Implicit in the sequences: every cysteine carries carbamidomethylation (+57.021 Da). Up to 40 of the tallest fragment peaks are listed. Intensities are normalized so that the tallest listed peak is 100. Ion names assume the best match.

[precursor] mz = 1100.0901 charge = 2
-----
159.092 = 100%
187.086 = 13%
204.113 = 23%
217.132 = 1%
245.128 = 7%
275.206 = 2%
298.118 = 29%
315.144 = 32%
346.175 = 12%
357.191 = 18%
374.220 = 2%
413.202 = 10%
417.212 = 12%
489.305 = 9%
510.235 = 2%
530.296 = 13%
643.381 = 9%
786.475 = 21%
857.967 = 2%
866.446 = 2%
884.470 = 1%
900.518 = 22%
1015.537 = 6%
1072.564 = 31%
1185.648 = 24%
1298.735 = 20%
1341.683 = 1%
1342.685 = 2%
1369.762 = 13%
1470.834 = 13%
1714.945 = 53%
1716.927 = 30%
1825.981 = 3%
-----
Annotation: {"immonium W": 159.092, "y(16)": 1714.945, "int. WQ": 315.144, "y(10)": 1072.564, "y(11)": 1185.648, "y(8)": 900.518, "y(7)": 786.475, "y(12)": 1298.735, "b(3)": 357.191, "y(14)": 1470.834, "int. PFTAL": 530.296, "y(13)": 1369.762, "int. PFTA": 417.212, "int. PFT": 346.175, "int. PSID": 413.202, "int. PFTALL": 643.381, "y(4)": 489.305, "int. PF": 245.128, "y(9)": 1015.537, "y(17)-NH3": 1825.981, "y(2)": 275.206, "y(16)^2+": 857.967, "int. PF-CO": 217.132}
Best candidate: GLWQPFTALLGDNPSIDVKK [99%]
Modified residues: none | Elemental formula: C102H159N25O29 | Calculated monoisotopic mass: 2198.1736 Da | Matched intensity: 80% | Bond coverage: 12 of 19 | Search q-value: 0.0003 | Neutral mass: 2198.166 Da

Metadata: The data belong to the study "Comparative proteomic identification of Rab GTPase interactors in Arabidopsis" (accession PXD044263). organism=Arabidopsis thaliana. The sample: strain: Col-0; material: roots; treatment: naphthyl acetic acid; dose: 5 µM; time: 3 days after treatment (17 days growth); medium: 0.3x Murashige and Skoog, 1% sucrose, liquid; extract: anti-GFP co-immunoprecipitation of crosslinked microsomes. Proteins were cut into peptides with trypsin. What were the spectra measured on? Q Exactive.